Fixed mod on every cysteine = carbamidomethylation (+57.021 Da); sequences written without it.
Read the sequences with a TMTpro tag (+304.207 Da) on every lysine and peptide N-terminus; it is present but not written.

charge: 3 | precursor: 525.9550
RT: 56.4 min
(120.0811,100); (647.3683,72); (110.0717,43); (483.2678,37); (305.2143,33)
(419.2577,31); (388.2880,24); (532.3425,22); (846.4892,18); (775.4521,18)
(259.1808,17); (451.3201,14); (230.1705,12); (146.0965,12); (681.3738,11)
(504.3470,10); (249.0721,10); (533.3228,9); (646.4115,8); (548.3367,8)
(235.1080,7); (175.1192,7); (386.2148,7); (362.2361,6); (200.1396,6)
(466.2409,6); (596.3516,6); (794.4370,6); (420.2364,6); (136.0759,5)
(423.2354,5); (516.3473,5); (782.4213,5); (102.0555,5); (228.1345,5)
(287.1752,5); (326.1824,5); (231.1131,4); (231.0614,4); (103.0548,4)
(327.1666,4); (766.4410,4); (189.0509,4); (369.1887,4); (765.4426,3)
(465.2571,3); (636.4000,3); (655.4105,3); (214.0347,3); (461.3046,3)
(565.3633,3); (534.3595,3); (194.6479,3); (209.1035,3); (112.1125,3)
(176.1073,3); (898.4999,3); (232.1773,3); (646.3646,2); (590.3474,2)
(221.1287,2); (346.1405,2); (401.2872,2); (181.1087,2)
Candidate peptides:
1. GGLDFTKDD, 99%
Calculated mass: 1574.8437 Da | Precursor error: -0.4 ppm | Cleavages seen: 7 of 8 | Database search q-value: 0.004 | From protein: Ribulose bisphosphate carboxylase large chain (rbcL, O03042) | Protein positions: 195-203 | Taxon: Arabidopsis thaliana | Observed mass: 1574.843 Da
Peaks accounted for: 120.08: immonium F, 647.37: b4, 305.21: cleaved tag, 419.26: b2, 532.34: b3, 681.37: y3, 504.35: a3, 249.07: y2, 548.34: int. KD, 362.24: b1, 794.44: b5, 516.35: int. TK-H2O, 782.42: y4, 231.06: y2-H2O, 766.44: a5, 534.36: int. TK

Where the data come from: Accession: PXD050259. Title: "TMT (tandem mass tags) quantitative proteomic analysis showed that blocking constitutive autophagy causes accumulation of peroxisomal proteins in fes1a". Source species: Arabidopsis thaliana. Experimental condition: material: seedlings; medium: MS solid medium. The peptides result from digestion with trypsin. Data were collected with HCD fragmentation on Q Exactive HF.